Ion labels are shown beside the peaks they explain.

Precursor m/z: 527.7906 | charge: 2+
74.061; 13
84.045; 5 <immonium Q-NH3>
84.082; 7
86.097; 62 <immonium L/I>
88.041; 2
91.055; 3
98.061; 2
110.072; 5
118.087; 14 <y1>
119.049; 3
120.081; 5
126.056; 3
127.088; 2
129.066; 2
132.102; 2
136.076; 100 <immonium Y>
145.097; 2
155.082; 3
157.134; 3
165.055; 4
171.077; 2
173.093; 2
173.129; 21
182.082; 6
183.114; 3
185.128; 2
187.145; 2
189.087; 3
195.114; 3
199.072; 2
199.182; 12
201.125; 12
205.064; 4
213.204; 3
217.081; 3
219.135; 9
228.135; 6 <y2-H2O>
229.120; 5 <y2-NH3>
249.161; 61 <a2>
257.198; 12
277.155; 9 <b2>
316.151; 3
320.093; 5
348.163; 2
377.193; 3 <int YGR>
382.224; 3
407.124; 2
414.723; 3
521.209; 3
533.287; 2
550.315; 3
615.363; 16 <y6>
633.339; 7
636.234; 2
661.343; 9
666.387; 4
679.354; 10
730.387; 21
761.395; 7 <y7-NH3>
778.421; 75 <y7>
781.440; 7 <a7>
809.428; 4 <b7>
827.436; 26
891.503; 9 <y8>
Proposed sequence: YLYGRGVQV [0.99]
Mods: none
Molecular formula: C49H75N13O13
Calculated monoisotopic mass: 1053.5607 Da
Explained intensity: 59%
Bonds covered: 5 of 8
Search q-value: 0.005
From protein: Protein sel-1 homolog 1 (SEL1L, Q9UBV2)
Position in protein: 457-465
Protein's organism: Homo sapiens
Measured neutral mass: 1053.567 Da
Order not fixed by the main ion series: G4-V7

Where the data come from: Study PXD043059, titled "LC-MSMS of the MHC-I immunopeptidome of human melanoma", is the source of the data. The sample is from Homo sapiens. Enzyme: none (no digestion step). Note that the instrument was orbitrap.